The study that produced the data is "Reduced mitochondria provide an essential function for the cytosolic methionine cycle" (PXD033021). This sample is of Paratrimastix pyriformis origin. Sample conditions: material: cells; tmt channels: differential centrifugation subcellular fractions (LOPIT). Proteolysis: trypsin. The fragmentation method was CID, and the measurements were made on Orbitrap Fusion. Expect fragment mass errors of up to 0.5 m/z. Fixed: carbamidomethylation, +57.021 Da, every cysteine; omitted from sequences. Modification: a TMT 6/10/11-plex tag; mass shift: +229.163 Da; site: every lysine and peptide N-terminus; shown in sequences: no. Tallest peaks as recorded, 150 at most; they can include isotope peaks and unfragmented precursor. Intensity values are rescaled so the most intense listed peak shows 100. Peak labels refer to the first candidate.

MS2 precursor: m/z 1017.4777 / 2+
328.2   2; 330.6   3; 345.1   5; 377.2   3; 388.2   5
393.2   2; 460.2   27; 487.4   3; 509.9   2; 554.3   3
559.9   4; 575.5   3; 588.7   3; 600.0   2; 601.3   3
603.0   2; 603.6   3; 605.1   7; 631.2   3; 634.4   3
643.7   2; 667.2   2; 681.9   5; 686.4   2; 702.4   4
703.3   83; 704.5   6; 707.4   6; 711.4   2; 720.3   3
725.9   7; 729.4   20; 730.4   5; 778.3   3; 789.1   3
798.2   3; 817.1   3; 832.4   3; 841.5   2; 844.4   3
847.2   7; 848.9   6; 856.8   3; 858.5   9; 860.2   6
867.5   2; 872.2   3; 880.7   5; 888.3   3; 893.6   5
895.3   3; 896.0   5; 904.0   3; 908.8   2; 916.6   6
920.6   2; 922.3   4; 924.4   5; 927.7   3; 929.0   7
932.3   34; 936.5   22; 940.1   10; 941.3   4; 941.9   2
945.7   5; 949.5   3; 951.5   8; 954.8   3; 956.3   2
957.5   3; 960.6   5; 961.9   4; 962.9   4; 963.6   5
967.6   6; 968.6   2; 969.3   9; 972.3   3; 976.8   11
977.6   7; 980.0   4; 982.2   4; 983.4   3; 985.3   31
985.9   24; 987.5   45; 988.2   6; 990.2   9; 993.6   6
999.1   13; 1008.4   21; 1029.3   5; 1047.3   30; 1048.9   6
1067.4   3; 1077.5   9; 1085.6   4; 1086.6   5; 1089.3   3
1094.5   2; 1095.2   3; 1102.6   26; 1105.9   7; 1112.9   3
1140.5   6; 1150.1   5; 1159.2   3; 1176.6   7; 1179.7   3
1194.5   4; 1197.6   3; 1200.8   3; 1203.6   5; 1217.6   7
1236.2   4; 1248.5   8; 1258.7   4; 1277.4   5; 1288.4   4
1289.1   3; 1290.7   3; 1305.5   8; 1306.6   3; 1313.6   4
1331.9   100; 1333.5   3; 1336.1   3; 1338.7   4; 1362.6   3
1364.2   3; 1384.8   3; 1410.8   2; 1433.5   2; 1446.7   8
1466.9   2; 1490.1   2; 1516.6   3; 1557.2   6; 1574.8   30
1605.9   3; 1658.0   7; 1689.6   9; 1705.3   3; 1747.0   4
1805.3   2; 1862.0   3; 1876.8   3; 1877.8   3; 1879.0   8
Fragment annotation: 601.3 -> y5, 729.4 -> y7 +GA, 858.5 -> y8 +E, 987.5 -> y9 +E, 1102.6 -> y10 +D, 1217.6 -> y11 +D, 1331.9 -> y13 +GG, 1446.7 -> y14 +D, 1574.8 -> y16 +GA, 1689.6 -> y17 +D, 345.1 -> b1 +D, 460.2 -> b2 +D, 703.3 -> b5 +GAD, 932.3 -> b8 +GGD, 1047.3 -> b9 +D, 1305.5 -> b11 +EE, 1362.6 -> b12 +G, 1433.5 -> b13 +A, 841.5 -> y8-17, 1313.6 -> y13-18, 1029.3 -> b9-18, 1008.4 -> precursor-18^2, 704.5 -> b5 isotope, 730.4 -> y7 isotope, 1306.6 -> b11 isotope
Proposed peptide: DDGADGGDDEEGASLLLR - secure, 99%
PTMs: only the fixed ones
Formula: C79[13C]4H133N22[15N]O36
Intensity explained: 46%
From protein: Uncharacterized protein (PAPYR_6965, A0ABQ8UGI2)
Protein positions: 1399-1416
Taxon: Paratrimastix pyriformis
Observed mass: 2032.941 Da
Residues the ladder does not order: G3-A4, S14-R18